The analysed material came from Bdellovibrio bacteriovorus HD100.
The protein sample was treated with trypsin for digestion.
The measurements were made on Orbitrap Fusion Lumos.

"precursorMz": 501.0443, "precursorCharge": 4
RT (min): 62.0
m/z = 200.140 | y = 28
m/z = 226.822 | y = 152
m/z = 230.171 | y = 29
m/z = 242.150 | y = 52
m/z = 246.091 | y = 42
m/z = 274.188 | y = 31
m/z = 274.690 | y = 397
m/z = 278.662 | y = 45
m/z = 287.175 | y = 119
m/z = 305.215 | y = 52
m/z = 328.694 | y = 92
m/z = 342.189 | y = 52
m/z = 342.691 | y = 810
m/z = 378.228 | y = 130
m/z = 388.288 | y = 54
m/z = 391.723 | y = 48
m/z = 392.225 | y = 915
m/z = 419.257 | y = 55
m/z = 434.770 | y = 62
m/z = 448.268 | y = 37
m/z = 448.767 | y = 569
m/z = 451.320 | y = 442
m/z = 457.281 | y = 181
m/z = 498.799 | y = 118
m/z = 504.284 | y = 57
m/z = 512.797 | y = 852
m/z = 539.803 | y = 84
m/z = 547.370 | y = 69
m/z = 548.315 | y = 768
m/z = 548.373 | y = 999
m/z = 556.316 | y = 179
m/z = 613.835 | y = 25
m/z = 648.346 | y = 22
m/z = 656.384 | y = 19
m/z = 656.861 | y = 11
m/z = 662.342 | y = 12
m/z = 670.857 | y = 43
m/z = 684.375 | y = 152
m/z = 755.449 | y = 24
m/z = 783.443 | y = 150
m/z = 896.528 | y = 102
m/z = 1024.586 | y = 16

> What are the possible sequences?
[TMTpro]-NHQVLQAMNLPK[TMTpro] (high, 99%)

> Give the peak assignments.
548.37: y2; 392.23: b4(2+); 512.80: b6(2+); 342.69: b3(2+); 548.32: b7(2+); 448.77: b5(2+); 451.32: y1; 274.69: y2(2+); 556.32: b2; 684.38: b3; 783.44: b4; 896.53: b5; 539.80: b7-NH3(2+); 504.28: b6-NH3(2+); 419.26: b1; 305.22: tag ion; 242.15: internal LQ; 278.66: b2(2+); 670.86: b9(2+); 246.09: internal MN; 613.84: b8(2+); 755.45: a4; 656.38: a3; 1024.59: b6; 662.34: b9-NH3(2+)